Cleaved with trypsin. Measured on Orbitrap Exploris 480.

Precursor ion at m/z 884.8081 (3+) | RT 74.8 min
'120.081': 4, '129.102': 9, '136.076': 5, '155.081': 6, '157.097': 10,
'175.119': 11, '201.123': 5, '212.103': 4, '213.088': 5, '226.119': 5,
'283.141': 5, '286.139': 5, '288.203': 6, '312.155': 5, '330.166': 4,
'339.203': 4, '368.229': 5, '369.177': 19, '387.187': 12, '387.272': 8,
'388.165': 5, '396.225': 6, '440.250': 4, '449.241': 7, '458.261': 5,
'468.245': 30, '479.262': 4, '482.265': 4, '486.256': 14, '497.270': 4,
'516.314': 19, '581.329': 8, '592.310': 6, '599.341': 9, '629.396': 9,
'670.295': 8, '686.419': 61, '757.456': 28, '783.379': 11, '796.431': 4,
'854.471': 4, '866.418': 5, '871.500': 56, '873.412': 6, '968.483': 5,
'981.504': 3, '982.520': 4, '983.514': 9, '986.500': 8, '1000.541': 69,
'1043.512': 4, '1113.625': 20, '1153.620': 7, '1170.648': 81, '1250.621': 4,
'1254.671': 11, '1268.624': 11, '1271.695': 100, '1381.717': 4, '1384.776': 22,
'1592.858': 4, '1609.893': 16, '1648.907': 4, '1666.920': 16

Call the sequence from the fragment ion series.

For the precursor at m/z 884.8081 in charge state 3+, the neutral mass is 2651.402 Da.

The y series goes from the C-terminus, and its starting value is water plus a proton (19.018):
y1 175.119: +156.101 = R
y2 288.203: +113.084 = L/I
y3 387.272: +99.069 = V
y4 516.314: +129.042 = E
y5 629.396: +113.082 = L/I
y6 686.419: +57.023 = G
y7 757.456: +71.037 = A
y8 871.500: +114.044 = N
y9 1000.541: +129.041 = E
y10 1113.625: +113.084 = L/I
y11 1170.648: +57.023 = G
y12 1271.695: +101.047 = T
y13 1384.776: +113.081 = L/I
y ion 1609.893: +225.117 = a gap that could be P + Q
y ion 1666.920: +57.027 = G
Intact peptide (MH+) less the final y ion: 985.49 = an unresolved gap

Start at 1.007 (a proton) and follow the b series from the N-terminus:
b ion 157.097: +156.090 = a gap that could be R, or G + V
b ion 286.139: +129.042 = E
b ion 387.187: +101.048 = T
b ion 486.256: +99.069 = V
b ion 599.341: +113.085 = L/I
b ion 873.412: +274.071 = a gap that could be C(+57.02) + N
b ion 986.500: +113.088 = L/I
b ion 1043.512: +57.012 = G
b ion 1268.624: +225.112 = a gap that could be P + Q
b ion 1381.717: +113.093 = L/I

These singly charged ions give only part of the sequence: <gap 156.090>ETVL<gap 274.071>LG<gap 225.112>LTGLENAGLEVLR. Each L may be isoleucine.

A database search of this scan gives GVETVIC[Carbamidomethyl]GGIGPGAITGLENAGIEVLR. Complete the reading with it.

The gap of 156.090 is GV, calculated 156.090.
The gap of 274.071 is C[Carbamidomethyl]GG, calculated 274.074.
The gap of 225.112 is PGA, calculated 225.111.
Whole peptide: calculated 2651.395 Da, measured 2651.402.

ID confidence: 99%
Labelled peaks: 129.10 [a2], 155.08 [internal-GP], 157.10 [b2], 175.12 [y1], 201.12 [internal-TV], 212.10 [internal-GPG], 226.12 [internal-PGA], 283.14 [internal-GPGA], 286.14 [b3], 288.20 [y2], 312.16 [internal-VET-H2O], 330.17 [internal-VET], 339.20 [internal-PGAI], 369.18 [b4-H2O], 387.19 [b4], 387.27 [y3], 388.17 [internal-IC[Carbamidomethyl]GG], 440.25 [internal-PGAIT], 458.26 [a5], 468.25 [b5-H2O], 486.26 [b5], 497.27 [internal-PGAITG], 516.31 [y4], 581.33 [b6-H2O], 599.34 [b6], 629.40 [y5], 686.42 [y6], 757.46 [y7], 854.47 [y8-NH3], 871.50 [y8], 873.41 [b9], 968.48 [b10-H2O], 983.51 [y9-NH3], 986.50 [b10], 1000.54 [y9], 1043.51 [b11], 1113.63 [y10], 1153.62 [y11-NH3], 1170.65 [y11], 1250.62 [b14-H2O], 1254.67 [y12-NH3], 1268.62 [b14], 1271.70 [y12], 1381.72 [b15], 1384.78 [y13], 1592.86 [y16-NH3], 1609.89 [y16], 1648.91 [y17-H2O], 1666.92 [y17]